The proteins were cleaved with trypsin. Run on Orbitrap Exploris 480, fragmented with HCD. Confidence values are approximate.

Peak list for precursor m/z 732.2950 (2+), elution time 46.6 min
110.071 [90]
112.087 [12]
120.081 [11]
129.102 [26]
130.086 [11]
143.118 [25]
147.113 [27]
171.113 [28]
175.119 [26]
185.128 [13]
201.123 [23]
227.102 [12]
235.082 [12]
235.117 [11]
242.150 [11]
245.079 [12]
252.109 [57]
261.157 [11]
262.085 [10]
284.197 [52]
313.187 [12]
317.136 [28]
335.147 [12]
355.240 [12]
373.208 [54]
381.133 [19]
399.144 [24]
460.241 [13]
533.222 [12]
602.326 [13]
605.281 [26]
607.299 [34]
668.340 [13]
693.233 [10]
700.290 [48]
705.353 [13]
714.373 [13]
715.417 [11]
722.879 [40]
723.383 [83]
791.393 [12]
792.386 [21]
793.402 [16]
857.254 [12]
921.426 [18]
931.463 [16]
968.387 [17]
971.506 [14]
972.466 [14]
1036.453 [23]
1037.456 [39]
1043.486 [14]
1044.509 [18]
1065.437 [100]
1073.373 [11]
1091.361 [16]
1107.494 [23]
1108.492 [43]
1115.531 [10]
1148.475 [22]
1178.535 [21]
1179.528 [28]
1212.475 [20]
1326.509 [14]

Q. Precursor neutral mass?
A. 1462.575 Da, the result of (m/z minus 1.00728) times 2.

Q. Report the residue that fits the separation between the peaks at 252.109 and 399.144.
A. Gap: 147.035 | Match: methionine (M) with oxidation | Residue mass: 147.035

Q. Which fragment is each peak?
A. 110.07 (imm H), 120.08 (imm F), 129.10 (y_1-H2O), 130.09 (y_1-NH3), 147.11 (y_1), 235.08 (b_2-NH3), 252.11 (b_2), 335.15 (b_3-CH4SO), 373.21 (y_3), 381.13 (b_3-H2O), 399.14 (b_3), 460.24 (y_4), 533.22 (y_9^2), 693.23 (int(PPC(mmts)DFS)), 700.29 (precursor-CH4SO^2), 968.39 (y_8), 1065.44 (y_9), 1073.37 (b_9-H2O), 1148.48 (y_10-CH4SO), 1212.48 (y_10), 1326.51 (y_11)

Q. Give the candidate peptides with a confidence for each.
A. HNM(ox)PPC(mmts)DFSPEK
Est. probability: 0.99
Competing matches: none found